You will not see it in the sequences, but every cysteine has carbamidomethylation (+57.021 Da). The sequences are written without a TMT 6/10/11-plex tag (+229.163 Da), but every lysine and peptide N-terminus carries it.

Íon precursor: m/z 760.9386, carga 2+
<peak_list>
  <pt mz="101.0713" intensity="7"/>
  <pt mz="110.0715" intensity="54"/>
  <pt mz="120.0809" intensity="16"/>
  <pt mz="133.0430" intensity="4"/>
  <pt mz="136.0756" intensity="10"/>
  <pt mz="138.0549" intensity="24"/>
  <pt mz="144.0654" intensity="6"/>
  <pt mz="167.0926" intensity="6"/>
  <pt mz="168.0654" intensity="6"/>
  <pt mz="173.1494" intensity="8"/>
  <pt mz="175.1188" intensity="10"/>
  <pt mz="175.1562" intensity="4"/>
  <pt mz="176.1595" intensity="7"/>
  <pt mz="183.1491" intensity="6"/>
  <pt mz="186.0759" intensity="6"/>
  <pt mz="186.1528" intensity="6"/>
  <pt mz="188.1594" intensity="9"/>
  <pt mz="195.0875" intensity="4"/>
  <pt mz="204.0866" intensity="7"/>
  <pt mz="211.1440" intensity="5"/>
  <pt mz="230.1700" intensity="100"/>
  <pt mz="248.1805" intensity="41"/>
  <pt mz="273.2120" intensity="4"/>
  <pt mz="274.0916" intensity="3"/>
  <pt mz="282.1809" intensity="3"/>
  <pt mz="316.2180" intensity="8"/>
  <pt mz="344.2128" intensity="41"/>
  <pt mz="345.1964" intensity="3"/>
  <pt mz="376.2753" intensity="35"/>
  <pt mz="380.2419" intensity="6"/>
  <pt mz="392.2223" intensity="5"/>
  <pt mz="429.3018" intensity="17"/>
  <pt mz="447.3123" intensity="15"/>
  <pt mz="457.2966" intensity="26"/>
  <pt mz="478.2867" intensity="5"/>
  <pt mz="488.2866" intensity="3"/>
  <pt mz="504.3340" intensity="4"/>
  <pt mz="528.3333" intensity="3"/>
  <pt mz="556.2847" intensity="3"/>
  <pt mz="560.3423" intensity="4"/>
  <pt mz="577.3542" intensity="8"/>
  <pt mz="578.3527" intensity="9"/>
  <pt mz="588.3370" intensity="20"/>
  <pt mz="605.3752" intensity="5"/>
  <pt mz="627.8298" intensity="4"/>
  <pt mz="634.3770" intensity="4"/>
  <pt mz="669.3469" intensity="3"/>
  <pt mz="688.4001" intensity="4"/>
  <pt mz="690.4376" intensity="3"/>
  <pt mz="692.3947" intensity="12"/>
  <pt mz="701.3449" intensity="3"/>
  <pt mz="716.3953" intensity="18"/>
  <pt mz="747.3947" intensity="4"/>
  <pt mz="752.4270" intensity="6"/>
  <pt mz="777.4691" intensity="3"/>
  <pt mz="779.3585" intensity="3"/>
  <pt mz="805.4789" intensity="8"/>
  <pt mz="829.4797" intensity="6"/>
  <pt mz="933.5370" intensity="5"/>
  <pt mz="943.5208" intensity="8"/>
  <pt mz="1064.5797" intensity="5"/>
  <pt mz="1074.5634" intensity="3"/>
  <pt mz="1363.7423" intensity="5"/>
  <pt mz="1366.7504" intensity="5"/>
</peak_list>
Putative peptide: NLMQLNMAK - confident
Modified residues: only the fixed ones | Formula: C60[13C]8H119N15[15N]2O17S2 | Precursor mass error: +0.4 ppm | Intensity explained: 52% | Bonds covered: 8 of 8 | Species: Homo sapiens
Fragment assignments:
- y1, 376.2753
- y2, 447.3123
- y3, 578.3527
- y4, 692.3947
- y5, 805.4789
- y6, 933.5370
- y7, 1064.5797
- b1, 344.2128
- b2, 457.2966
- b3, 588.3370
- b4, 716.3953
- b5, 829.4797
- b6, 943.5208
- b7, 1074.5634
- a1, 316.2180
- a2, 429.3018
- a3, 560.3423
- a4, 688.4001
- parent-NH3^2, 752.4270
- immonium Q, 101.0713
- cleaved tag, 230.1700

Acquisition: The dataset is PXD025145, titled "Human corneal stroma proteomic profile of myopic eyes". Sampled organism(s): Homo sapiens. Experimental condition: run type: fraction series; material: corneal stroma tissue (surgical lenticule); clinical group: myopia; tmt channels: low myopia (3 pools) and high myopia (3 pools); fraction: fraction 14. Digestion enzyme: trypsin. The peptide ions were fragmented by HCD; the mass spectrometer was Q Exactive.